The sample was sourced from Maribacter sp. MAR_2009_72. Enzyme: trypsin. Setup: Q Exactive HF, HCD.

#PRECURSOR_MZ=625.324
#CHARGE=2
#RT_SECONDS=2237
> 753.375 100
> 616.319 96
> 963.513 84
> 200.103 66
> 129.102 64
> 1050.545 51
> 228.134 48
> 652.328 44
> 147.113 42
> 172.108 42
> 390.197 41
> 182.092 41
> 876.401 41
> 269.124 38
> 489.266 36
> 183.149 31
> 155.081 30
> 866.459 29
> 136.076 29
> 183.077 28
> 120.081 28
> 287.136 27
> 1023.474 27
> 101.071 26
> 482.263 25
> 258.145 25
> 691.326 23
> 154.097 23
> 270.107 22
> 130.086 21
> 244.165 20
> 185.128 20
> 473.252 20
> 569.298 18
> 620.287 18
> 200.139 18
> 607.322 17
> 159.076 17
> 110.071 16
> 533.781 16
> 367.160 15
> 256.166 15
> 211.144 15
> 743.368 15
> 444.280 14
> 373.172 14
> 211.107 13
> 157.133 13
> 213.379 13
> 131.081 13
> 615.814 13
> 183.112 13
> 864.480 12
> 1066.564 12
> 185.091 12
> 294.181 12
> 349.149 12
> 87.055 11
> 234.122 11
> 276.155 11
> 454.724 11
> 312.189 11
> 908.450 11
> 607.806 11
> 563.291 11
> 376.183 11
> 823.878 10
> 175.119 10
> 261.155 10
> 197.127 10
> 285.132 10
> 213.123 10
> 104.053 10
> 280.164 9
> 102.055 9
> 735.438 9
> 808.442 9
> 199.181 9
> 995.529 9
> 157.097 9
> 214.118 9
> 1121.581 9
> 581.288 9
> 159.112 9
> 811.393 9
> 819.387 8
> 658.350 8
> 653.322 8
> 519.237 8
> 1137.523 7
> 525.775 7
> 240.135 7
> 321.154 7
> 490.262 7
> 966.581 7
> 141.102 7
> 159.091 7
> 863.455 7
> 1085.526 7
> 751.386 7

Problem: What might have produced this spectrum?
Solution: QASPLTYVNEK
How sure: 0.99

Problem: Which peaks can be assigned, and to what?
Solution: imm. N = 87.055, a1 = 101.071, imm. E = 102.055, y1-H2O = 129.102, y1-NH3 = 130.086, int(AS-CO) = 131.081, imm. Y = 136.076, y1 = 147.113, int(SP-CO) = 157.097, int(AS) = 159.076, a2 = 172.108, b2-H2O = 182.092, b2-NH3 = 183.077, int(PL-CO) = 183.149, int(SP) = 185.091, b2 = 200.103, int(PL) = 211.144, int(VN) = 214.118, y2-H2O = 258.145, b3-H2O = 269.124, b3-NH3 = 270.107, y2 = 276.155, b3 = 287.136, int(PLT-H2O) = 294.181, int(PLT) = 312.189, b4-NH3 = 367.160, y3-NH3 = 373.172, y3 = 390.197, y8-H2O^2+ = 473.252, y8^2+ = 482.263, y4 = 489.266, y9^2+ = 525.775, b6-NH3 = 581.288, p-H2O^2+ = 616.319, y5 = 652.328, b7-H2O = 743.368, y6 = 753.375, y7 = 866.459, y8 = 963.513, y9 = 1050.545, b10-H2O = 1085.526, y10 = 1121.581

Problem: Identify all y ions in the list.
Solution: y1, y2, y3, y4, y5, y6, y7, y8, y9 and y10.